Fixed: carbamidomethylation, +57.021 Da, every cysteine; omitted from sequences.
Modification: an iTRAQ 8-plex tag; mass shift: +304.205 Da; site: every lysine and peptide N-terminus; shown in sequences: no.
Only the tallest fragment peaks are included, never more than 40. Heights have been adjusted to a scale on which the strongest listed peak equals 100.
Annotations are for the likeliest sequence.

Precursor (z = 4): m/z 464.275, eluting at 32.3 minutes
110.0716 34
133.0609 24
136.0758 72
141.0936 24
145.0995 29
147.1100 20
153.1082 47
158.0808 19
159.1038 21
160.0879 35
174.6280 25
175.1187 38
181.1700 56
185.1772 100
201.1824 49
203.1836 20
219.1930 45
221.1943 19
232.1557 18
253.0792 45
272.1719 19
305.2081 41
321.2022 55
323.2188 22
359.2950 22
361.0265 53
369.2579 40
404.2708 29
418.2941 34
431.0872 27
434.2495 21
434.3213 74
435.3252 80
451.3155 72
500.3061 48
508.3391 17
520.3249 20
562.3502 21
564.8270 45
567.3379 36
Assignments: 451.3155 y1 +K, 369.2579 b1(2+) +K, 500.3061 b3(2+) +FD, 564.8270 b4(2+) +E, 562.3502 y2-NH3
Sequence: KFDEFQK
Conf.: fairly high
Mods: only the fixed ones; Elemental formula: C65[13C]21H136N19[15N]3O22; Matched intensity: 15%; Bonds covered: 4 of 6

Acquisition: The origin of the sample is Penaeus vannamei. Experimental condition: material: hepatopancreas; treatment: white spot syndrome virus infection; time: 12 h post infection. The digest was prepared with trypsin. Instrument | Q Exactive HF.